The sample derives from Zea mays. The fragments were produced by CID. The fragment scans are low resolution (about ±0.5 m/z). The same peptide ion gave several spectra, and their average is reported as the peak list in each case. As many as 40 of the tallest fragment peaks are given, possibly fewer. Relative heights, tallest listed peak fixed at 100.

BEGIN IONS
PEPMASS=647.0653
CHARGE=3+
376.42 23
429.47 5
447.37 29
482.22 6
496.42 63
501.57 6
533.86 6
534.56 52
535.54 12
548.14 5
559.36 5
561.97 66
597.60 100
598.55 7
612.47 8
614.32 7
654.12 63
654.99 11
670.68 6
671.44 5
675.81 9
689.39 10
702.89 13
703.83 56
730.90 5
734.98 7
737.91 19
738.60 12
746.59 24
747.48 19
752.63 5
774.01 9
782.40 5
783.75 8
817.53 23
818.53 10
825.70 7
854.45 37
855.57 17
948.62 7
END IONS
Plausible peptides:
* [+229.1629]-VLDLIAHMALVSAK[+229.1629] (confidence 99%)
Formula: C83[13C]8H157N19[15N]2O22S | Theoretical neutral mass: 1938.1742 Da | Share of listed intensity explained: 76% | Backbone bonds with an ion: 10 of 13 | Residues the ladder does not order: V1-L4
Explained peaks: y_1 at 376.42 | y_2-H2O at 429.47 | y_2 at 447.37 | b_7++ at 496.42 | y_3 at 534.56 | y_3 isotope at 535.54 | b_8++ at 561.97 | b_9++ at 597.60 | b_10++ at 654.12 | b_4 at 670.68 | b_11++ at 703.83 | y_5 at 746.59 | b_5 at 783.75 | y_6 at 817.53 | y_6 isotope at 818.53 | b_6 at 854.45 | b_6 isotope at 855.57 | y_7 at 948.62